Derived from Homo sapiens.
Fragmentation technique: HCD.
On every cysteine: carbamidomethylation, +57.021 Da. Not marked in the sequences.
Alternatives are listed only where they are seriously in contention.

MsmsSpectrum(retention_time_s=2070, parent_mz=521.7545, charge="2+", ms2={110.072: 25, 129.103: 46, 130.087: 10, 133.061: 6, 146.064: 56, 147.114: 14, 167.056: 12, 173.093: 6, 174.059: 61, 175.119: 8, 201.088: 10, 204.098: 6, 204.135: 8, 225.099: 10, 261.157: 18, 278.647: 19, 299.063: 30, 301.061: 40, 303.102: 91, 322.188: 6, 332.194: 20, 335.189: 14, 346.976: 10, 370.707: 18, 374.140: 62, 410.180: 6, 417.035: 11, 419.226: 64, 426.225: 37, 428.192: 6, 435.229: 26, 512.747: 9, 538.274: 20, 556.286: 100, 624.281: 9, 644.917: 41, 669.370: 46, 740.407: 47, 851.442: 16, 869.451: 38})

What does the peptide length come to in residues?
10 amino acid residues.

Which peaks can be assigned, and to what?
y1 +K (147.114), y2 +G (204.135), y3 +G (261.157), y4 +A (332.194), y5 +S (419.226), y6 +H (556.286), y6^2 (278.647), y7 +I (669.370), y7^2 (335.189), y8 +A (740.407), y8^2 (370.707), y9 +E (869.451), y9^2 (435.229), b1 +(+42.01)-M (174.059), b2 +E (303.102), b3 +A (374.140), b5 +IH (624.281), y1-H2O (129.103), y1-NH3 (130.087), y6-H2O (538.274), y9-H2O (851.442), y9-H2O^2 (426.225), a1 (146.064), parent-H2O^2 (512.747), internal-EA-CO (173.093), internal-EA (201.088), internal-HS (225.099), internal-AIH (322.188), imm(H) (110.072)

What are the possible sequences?
(+42.01)-MEAIHSAGGK
Conf.: almost certain

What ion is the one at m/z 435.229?
The ion observed at m/z 435.229 is y9^2. It represents the last 9 residues (EAIHSAGGK), charge 2+.

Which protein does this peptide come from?
Protein cordon-bleu (COBL, O75128), residues 1114 to 1123.